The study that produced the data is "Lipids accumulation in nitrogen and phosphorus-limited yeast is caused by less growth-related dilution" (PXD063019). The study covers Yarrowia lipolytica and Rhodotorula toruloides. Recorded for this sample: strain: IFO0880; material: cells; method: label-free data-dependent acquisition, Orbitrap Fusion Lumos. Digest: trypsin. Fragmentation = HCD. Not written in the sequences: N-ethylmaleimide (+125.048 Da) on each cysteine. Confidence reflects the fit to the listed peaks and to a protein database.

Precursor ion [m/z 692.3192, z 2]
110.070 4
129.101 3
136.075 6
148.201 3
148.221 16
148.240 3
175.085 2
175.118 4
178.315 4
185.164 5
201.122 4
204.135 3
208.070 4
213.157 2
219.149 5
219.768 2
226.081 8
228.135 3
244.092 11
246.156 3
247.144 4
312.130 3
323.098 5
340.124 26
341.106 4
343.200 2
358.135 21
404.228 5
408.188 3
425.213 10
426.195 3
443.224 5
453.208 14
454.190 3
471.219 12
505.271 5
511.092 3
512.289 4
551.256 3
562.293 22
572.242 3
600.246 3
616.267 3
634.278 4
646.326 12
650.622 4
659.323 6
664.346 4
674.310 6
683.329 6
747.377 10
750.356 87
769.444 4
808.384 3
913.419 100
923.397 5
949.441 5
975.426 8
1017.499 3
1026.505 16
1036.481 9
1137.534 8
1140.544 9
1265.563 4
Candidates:
1. ENNLYGMGTSAAR, 99%
Molecular formula: C56H90N18O21S
Stretches of unproven order: E1-N2, G6-M7, S10-A11
Assignments:
y1 175.118
y2 246.156
y4 404.228
y5 505.271
y6 562.293
y8 750.356
y9 913.419
y10 1026.505
y11 1140.544
b2 244.092
b3 358.135
b4 471.219
b5 634.278
b2-H2O 226.081
b3-H2O 340.124
b3-NH3 341.106
b4-H2O 453.208
b4-NH3 454.190
b5-H2O 616.267
a4 443.224
internal NL 228.135
immonium Y 136.075